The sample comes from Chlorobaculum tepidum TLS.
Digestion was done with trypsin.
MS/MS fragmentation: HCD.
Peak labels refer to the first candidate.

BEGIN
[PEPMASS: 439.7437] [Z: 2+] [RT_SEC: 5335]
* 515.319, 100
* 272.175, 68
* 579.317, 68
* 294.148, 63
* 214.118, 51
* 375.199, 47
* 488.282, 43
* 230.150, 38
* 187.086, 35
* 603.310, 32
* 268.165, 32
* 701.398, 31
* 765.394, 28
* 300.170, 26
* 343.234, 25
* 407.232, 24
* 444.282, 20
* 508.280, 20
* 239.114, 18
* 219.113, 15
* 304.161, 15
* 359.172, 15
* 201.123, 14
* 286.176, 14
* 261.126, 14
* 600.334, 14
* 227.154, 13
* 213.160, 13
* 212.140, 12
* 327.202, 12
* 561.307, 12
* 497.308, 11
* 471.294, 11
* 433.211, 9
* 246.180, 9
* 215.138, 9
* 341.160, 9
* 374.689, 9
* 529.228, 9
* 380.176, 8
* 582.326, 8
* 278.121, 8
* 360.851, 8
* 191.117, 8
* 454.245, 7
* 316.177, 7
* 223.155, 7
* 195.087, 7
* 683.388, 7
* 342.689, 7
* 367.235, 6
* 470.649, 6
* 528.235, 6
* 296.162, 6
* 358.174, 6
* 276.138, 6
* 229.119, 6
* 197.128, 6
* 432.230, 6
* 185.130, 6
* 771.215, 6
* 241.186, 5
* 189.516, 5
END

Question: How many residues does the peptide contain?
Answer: The peptide is 7 residues long.

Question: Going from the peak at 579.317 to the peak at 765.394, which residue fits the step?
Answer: Spacing 186.077 -> tryptophan (W), residue mass 186.079.

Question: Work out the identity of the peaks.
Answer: y2-CH4SO+ at 230.150, internal ATL-H2O at 268.165, a2+ at 272.175, y2-H2O+ at 276.138, internal ATL at 286.176, y2+ at 294.148, b2+ at 300.170, internal WAT-H2O at 341.160, y3-CH4SO+ at 343.234, internal WAT at 359.172, y6-NH3++ at 374.689, y3+ at 407.232, internal ATLM(ox) at 433.211, y4-CH4SO+ at 444.282, b4-H2O+ at 454.245, y4+ at 508.280, y5-CH4SO+ at 515.319, y5-H2O+ at 561.307, y5+ at 579.317, y6-CH4SO+ at 701.398, y6+ at 765.394

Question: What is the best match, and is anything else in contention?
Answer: LWATLM(ox)K (confident)

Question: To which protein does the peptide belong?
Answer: AcrB/AcrD/AcrF family protein (CT2047, Q8KAV4), residues 113 to 119.

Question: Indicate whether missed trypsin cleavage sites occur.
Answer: Zero missed sites.

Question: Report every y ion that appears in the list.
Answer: y2, y3, y4, y5 and y6.